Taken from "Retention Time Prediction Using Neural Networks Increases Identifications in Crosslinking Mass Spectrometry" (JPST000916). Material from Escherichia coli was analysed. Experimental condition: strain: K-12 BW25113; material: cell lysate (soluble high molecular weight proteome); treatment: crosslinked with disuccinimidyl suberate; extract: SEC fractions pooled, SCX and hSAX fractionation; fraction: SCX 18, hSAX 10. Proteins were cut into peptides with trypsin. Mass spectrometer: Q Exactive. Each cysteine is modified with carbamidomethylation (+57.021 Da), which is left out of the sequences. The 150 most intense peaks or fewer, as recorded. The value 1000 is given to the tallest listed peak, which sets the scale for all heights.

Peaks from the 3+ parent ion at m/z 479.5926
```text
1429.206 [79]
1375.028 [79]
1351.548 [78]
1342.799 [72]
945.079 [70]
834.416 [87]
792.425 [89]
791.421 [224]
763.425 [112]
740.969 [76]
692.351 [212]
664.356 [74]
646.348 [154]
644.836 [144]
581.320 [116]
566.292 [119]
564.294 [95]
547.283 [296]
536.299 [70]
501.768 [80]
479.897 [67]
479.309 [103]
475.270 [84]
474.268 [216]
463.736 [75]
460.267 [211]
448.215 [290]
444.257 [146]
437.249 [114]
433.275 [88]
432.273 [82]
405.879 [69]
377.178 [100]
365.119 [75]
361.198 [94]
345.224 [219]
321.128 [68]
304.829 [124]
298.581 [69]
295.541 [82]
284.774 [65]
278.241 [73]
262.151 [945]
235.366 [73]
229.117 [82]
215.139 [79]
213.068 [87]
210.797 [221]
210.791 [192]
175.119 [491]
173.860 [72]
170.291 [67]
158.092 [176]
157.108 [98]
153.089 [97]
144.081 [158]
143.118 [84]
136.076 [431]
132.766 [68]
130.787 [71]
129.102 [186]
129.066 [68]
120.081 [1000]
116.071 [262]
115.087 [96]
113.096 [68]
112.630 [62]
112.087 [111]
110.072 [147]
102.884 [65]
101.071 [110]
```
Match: RPFYQVVVADSR [0.99]
Modifications: none
Molecular formula: C65H101N19O18
Precursor error: -0.9 ppm
Backbone bonds with an ion: 8 of 11
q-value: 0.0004
From protein: Small ribosomal subunit protein bS16 (rpsP, P0A7T5)
Order taken from the database: R1-Y4
Assignments: 175.119 y1; 262.151 y2; 377.178 y3; 448.215 y4; 547.283 y5; 646.348 y6; 564.294 b4; 692.351 b5; 791.421 b6; 157.108 y1-H2O; 158.092 y1-NH3; 536.299 a4; 664.356 a5; 763.425 a6; 101.071 Q immonium; 112.087 R-NH3 immonium; 120.081 F immonium; 136.076 Y immonium; 792.425 b6 13C